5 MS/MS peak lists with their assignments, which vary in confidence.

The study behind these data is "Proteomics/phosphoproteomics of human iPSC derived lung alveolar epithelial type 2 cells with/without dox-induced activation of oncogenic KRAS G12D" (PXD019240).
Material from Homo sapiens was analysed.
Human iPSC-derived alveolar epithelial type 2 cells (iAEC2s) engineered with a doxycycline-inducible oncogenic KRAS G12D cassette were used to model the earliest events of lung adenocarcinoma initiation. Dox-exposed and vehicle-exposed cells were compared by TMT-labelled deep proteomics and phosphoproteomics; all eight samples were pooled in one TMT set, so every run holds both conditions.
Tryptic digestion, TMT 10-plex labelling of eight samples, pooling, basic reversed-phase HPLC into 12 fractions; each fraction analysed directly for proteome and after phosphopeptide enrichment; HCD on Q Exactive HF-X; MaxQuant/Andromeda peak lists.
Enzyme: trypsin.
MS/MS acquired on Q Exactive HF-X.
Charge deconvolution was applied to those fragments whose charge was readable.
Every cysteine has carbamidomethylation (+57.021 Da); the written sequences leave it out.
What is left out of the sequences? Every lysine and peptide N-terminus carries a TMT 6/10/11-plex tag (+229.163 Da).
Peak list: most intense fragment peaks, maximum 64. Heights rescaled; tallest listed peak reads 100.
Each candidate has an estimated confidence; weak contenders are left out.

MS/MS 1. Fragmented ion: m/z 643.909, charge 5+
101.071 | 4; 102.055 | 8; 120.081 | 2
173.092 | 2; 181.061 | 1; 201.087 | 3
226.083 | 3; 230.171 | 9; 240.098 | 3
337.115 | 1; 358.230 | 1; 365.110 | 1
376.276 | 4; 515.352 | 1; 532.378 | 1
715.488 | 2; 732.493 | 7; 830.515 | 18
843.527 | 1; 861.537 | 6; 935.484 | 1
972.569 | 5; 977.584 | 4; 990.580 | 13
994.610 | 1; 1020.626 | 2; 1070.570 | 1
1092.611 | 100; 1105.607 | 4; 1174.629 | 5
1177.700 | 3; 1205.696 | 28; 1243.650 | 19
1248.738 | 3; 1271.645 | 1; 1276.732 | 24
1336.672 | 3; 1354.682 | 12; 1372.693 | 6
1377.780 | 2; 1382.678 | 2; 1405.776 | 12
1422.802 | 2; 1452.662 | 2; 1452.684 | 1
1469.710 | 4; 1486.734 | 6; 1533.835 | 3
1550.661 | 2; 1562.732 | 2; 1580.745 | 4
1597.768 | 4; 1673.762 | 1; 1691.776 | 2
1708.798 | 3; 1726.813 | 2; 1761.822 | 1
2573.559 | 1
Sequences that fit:
  QKDFDIAEQNES(+79.97)S(+79.97)DEESLRK - 99%
Theoretical neutral mass: 3214.5041 Da
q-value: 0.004
Protein match: DnaJ homolog subfamily C member 1 (DNAJC1, Q96KC8)
Protein's organism: Homo sapiens
Measured neutral mass: 3214.509 Da
What each peak is:
101.071 | 4 [immonium Q]; 102.055 | 8 [immonium E]; 120.081 | 2 [immonium F]
173.092 | 2 [internal AE-CO]; 181.061 | 1 [unknown]; 201.087 | 3 [internal AE]
226.083 | 3 [unknown]; 230.171 | 9 [intact tag]; 240.098 | 3 [unknown]
337.115 | 1 [unknown]; 358.230 | 1 [b1]; 365.110 | 1 [unknown]
376.276 | 4 [y1]; 515.352 | 1 [y2-NH3]; 532.378 | 1 [y2]
715.488 | 2 [b2]; 732.493 | 7 [y4]; 830.515 | 18 [b3]
843.527 | 1 [y5-H2O]; 861.537 | 6 [y5]; 935.484 | 1 [unknown]
972.569 | 5 [y6-H2O]; 977.584 | 4 [b4]; 990.580 | 13 [y6]
994.610 | 1 [unknown]; 1020.626 | 2 [unknown]; 1070.570 | 1 [unknown]
1092.611 | 100 [b5]; 1105.607 | 4 [y7]; 1174.629 | 5 [y8-H3PO4]
1177.700 | 3 [a6]; 1205.696 | 28 [b6]; 1243.650 | 19 [unknown]
1248.738 | 3 [a7]; 1271.645 | 1 [unknown]; 1276.732 | 24 [b7]
1336.672 | 3 [unknown]; 1354.682 | 12 [unknown]; 1372.693 | 6 [unknown]
1377.780 | 2 [a8]; 1382.678 | 2 [unknown]; 1405.776 | 12 [b8]
1422.802 | 2 [unknown]; 1452.662 | 2 [unknown]; 1452.684 | 1 [unknown]
1469.710 | 4 [unknown]; 1486.734 | 6 [unknown]; 1533.835 | 3 [b9]
1550.661 | 2 [unknown]; 1562.732 | 2 [unknown]; 1580.745 | 4 [unknown]
1597.768 | 4 [unknown]; 1673.762 | 1 [unknown]; 1691.776 | 2 [unknown]
1708.798 | 3 [unknown]; 1726.813 | 2 [unknown]; 1761.822 | 1 [unknown]
2573.559 | 1 [unknown]

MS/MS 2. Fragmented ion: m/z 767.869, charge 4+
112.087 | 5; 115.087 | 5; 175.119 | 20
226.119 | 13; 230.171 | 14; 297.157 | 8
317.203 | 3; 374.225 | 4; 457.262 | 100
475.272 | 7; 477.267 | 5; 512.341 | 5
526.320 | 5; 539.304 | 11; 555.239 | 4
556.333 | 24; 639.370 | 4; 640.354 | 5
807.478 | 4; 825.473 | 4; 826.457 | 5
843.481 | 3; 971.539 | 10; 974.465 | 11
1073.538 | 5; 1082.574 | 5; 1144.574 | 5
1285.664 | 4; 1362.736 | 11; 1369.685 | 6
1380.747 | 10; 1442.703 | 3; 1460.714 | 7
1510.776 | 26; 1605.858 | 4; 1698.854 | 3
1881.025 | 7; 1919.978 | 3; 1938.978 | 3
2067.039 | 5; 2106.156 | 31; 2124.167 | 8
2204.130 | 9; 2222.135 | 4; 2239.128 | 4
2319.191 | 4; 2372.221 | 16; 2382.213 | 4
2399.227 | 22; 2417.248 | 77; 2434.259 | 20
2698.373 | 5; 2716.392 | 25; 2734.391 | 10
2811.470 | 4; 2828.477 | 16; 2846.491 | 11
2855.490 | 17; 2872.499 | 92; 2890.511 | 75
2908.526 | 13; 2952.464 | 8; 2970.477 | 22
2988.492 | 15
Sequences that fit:
  SGT(+79.97)PPRQGSITS(+79.97)PQANEQSVTPQRR - 55%
  SGT(+79.97)PPRQGS(+79.97)ITSPQANEQSVTPQRR - 25%
  SGT(+79.97)PPRQGSIT(+79.97)SPQANEQSVTPQRR - 5%
  SGTPPRQGS(+79.97)ITS(+79.97)PQANEQSVTPQRR - 5%
Protein match: Serine/arginine repetitive matrix protein 2 (SRRM2, Q9UQ35)
Protein's organism: Homo sapiens
Measured neutral mass: 3067.447 Da
What each peak is (top candidate):
112.087 | 5 [immonium R-NH3]; 115.087 | 5 [unknown]; 175.119 | 20 [y1]
226.119 | 13 [unknown]; 230.171 | 14 [intact tag]; 297.157 | 8 [internal PQA]
317.203 | 3 [b1]; 374.225 | 4 [b2]; 457.262 | 100 [b3-H3PO4]
475.272 | 7 [unknown]; 477.267 | 5 [y8-H2O++]; 512.341 | 5 [unknown]
526.320 | 5 [unknown]; 539.304 | 11 [y4-NH3]; 555.239 | 4 [b3]
556.333 | 24 [y4]; 639.370 | 4 [y5-H2O]; 640.354 | 5 [y5-NH3]
807.478 | 4 [unknown]; 825.473 | 4 [y7-H2O]; 826.457 | 5 [y7-NH3]
843.481 | 3 [y7]; 971.539 | 10 [y8]; 974.465 | 11 [unknown]
1073.538 | 5 [unknown]; 1082.574 | 5 [y9-H2O]; 1144.574 | 5 [unknown]
1285.664 | 4 [y11]; 1362.736 | 11 [unknown]; 1369.685 | 6 [unknown]
1380.747 | 10 [unknown]; 1442.703 | 3 [unknown]; 1460.714 | 7 [b12-H3PO4]
1510.776 | 26 [y13]; 1605.858 | 4 [unknown]; 1698.854 | 3 [unknown]
1881.025 | 7 [unknown]; 1919.978 | 3 [unknown]; 1938.978 | 3 [unknown]
2067.039 | 5 [unknown]; 2106.156 | 31 [unknown]; 2124.167 | 8 [unknown]
2204.130 | 9 [unknown]; 2222.135 | 4 [y20-H3PO4]; 2239.128 | 4 [unknown]
2319.191 | 4 [y21-H3PO4]; 2372.221 | 16 [unknown]; 2382.213 | 4 [unknown]
2399.227 | 22 [unknown]; 2417.248 | 77 [unknown]; 2434.259 | 20 [unknown]
2698.373 | 5 [unknown]; 2716.392 | 25 [unknown]; 2734.391 | 10 [unknown]
2811.470 | 4 [unknown]; 2828.477 | 16 [unknown]; 2846.491 | 11 [unknown]
2855.490 | 17 [unknown]; 2872.499 | 92 [unknown]; 2890.511 | 75 [unknown]
2908.526 | 13 [unknown]; 2952.464 | 8 [unknown]; 2970.477 | 22 [unknown]
2988.492 | 15 [unknown]

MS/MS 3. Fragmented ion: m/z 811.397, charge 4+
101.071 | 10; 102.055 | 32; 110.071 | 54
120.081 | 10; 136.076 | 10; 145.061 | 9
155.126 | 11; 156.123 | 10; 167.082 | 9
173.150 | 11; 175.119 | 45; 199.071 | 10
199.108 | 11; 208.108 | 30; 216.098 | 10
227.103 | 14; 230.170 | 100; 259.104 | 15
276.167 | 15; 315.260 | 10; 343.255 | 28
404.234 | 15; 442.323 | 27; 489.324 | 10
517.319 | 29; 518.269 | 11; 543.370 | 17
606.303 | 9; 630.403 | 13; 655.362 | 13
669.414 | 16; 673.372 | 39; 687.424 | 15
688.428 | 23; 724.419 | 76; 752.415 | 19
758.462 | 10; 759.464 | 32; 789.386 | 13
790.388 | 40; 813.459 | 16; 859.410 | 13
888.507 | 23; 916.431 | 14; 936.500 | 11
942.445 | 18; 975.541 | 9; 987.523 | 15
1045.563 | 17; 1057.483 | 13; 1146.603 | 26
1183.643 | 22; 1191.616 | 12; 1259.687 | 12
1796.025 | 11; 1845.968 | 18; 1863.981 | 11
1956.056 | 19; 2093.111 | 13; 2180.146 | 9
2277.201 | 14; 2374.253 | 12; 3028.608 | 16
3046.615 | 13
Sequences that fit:
  SSISS(+79.97)PPSHCSVKS(+79.97)PVSSPNNVTLR - 65%
  SSIS(+79.97)SPPSHCSVKS(+79.97)PVSSPNNVTLR - 10%
  SSISS(+79.97)PPSHCS(+79.97)VKSPVSSPNNVTLR - 10%
Protein match: Mineralocorticoid receptor (NR3C2, P08235)
Protein's organism: Homo sapiens
Measured neutral mass: 3241.559 Da
What each peak is (top candidate):
101.071 | 10 [unknown]; 102.055 | 32 [unknown]; 110.071 | 54 [immonium H]
120.081 | 10 [unknown]; 136.076 | 10 [unknown]; 145.061 | 9 [unknown]
155.126 | 11 [unknown]; 156.123 | 10 [unknown]; 167.082 | 9 [unknown]
173.150 | 11 [unknown]; 175.119 | 45 [y1]; 199.071 | 10 [unknown]
199.108 | 11 [unknown]; 208.108 | 30 [unknown]; 216.098 | 10 [unknown]
227.103 | 14 [unknown]; 230.170 | 100 [intact tag]; 259.104 | 15 [unknown]
276.167 | 15 [unknown]; 315.260 | 10 [unknown]; 343.255 | 28 [unknown]
404.234 | 15 [b2]; 442.323 | 27 [unknown]; 489.324 | 10 [a3]
517.319 | 29 [b3]; 518.269 | 11 [unknown]; 543.370 | 17 [unknown]
606.303 | 9 [unknown]; 630.403 | 13 [unknown]; 655.362 | 13 [unknown]
669.414 | 16 [unknown]; 673.372 | 39 [b5-H3PO4]; 687.424 | 15 [unknown]
688.428 | 23 [unknown]; 724.419 | 76 [unknown]; 752.415 | 19 [unknown]
758.462 | 10 [unknown]; 759.464 | 32 [unknown]; 789.386 | 13 [unknown]
790.388 | 40 [unknown]; 813.459 | 16 [y7]; 859.410 | 13 [unknown]
888.507 | 23 [unknown]; 916.431 | 14 [unknown]; 936.500 | 11 [unknown]
942.445 | 18 [unknown]; 975.541 | 9 [unknown]; 987.523 | 15 [y9]
1045.563 | 17 [unknown]; 1057.483 | 13 [unknown]; 1146.603 | 26 [unknown]
1183.643 | 22 [y11]; 1191.616 | 12 [unknown]; 1259.687 | 12 [unknown]
1796.025 | 11 [y15-H3PO4]; 1845.968 | 18 [unknown]; 1863.981 | 11 [unknown]
1956.056 | 19 [y16-H3PO4]; 2093.111 | 13 [y17-H3PO4]; 2180.146 | 9 [y18-H3PO4]
2277.201 | 14 [y19-H3PO4]; 2374.253 | 12 [y20-H3PO4]; 3028.608 | 16 [unknown]
3046.615 | 13 [unknown]

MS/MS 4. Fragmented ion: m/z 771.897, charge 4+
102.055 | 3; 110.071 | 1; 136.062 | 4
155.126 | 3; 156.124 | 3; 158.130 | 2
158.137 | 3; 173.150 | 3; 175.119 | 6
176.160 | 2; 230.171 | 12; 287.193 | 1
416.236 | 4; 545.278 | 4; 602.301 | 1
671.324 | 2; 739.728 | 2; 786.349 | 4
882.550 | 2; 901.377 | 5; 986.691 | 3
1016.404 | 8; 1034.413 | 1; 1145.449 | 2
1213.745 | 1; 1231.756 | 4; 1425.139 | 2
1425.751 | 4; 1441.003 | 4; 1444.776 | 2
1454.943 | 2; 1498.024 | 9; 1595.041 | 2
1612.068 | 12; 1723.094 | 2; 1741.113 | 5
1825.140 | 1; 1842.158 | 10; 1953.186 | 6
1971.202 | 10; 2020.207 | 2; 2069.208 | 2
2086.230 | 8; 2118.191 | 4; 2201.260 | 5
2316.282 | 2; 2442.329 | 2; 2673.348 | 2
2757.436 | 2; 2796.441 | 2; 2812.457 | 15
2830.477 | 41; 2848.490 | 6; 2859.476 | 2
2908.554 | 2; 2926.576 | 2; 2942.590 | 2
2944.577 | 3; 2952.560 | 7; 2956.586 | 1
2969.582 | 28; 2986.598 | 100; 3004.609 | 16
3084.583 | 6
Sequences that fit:
  GEEGS(+79.97)DDDETENGPKPKKR - 99%
Theoretical neutral mass: 3083.5584 Da
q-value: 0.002
Protein match: RNA polymerase-associated protein CTR9 homolog (CTR9, Q6PD62)
Protein's organism: Homo sapiens
Measured neutral mass: 3083.559 Da
What each peak is:
102.055 | 3 [immonium E]; 110.071 | 1 [unknown]; 136.062 | 4 [unknown]
155.126 | 3 [unknown]; 156.124 | 3 [unknown]; 158.130 | 2 [unknown]
158.137 | 3 [unknown]; 173.150 | 3 [unknown]; 175.119 | 6 [y1]
176.160 | 2 [unknown]; 230.171 | 12 [intact tag]; 287.193 | 1 [b1]
416.236 | 4 [b2]; 545.278 | 4 [b3]; 602.301 | 1 [b4]
671.324 | 2 [b5-H3PO4]; 739.728 | 2 [unknown]; 786.349 | 4 [b6-H3PO4]
882.550 | 2 [unknown]; 901.377 | 5 [b7-H3PO4]; 986.691 | 3 [y4]
1016.404 | 8 [b8-H3PO4]; 1034.413 | 1 [unknown]; 1145.449 | 2 [b9-H3PO4]
1213.745 | 1 [unknown]; 1231.756 | 4 [unknown]; 1425.139 | 2 [unknown]
1425.751 | 4 [unknown]; 1441.003 | 4 [y6]; 1444.776 | 2 [unknown]
1454.943 | 2 [unknown]; 1498.024 | 9 [y7]; 1595.041 | 2 [y8-NH3]
1612.068 | 12 [y8]; 1723.094 | 2 [y9-H2O]; 1741.113 | 5 [y9]
1825.140 | 1 [y10-NH3]; 1842.158 | 10 [y10]; 1953.186 | 6 [y11-H2O]
1971.202 | 10 [y11]; 2020.207 | 2 [unknown]; 2069.208 | 2 [y12-NH3]
2086.230 | 8 [y12]; 2118.191 | 4 [unknown]; 2201.260 | 5 [y13]
2316.282 | 2 [y14]; 2442.329 | 2 [y16-H3PO4]; 2673.348 | 2 [unknown]
2757.436 | 2 [unknown]; 2796.441 | 2 [unknown]; 2812.457 | 15 [unknown]
2830.477 | 41 [unknown]; 2848.490 | 6 [unknown]; 2859.476 | 2 [unknown]
2908.554 | 2 [unknown]; 2926.576 | 2 [unknown]; 2942.590 | 2 [unknown]
2944.577 | 3 [unknown]; 2952.560 | 7 [unknown]; 2956.586 | 1 [unknown]
2969.582 | 28 [unknown]; 2986.598 | 100 [unknown]; 3004.609 | 16 [unknown]
3084.583 | 6 [parent]

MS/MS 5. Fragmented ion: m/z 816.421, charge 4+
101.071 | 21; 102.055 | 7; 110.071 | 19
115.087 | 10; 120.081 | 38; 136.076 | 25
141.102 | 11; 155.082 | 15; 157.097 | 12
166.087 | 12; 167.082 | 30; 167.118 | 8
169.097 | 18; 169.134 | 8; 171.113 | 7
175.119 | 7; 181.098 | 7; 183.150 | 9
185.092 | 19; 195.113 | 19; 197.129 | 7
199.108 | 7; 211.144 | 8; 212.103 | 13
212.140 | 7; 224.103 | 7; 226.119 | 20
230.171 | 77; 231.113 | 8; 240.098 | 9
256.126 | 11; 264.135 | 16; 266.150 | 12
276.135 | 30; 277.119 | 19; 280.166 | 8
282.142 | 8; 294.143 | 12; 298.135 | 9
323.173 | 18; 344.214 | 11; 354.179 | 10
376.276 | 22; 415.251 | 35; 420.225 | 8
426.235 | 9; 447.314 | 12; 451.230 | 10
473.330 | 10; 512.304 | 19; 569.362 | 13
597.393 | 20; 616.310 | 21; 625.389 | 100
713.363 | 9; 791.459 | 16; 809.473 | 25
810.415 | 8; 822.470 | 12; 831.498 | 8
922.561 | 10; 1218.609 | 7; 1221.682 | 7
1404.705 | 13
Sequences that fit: unidentified
Measured neutral mass: 3261.655 Da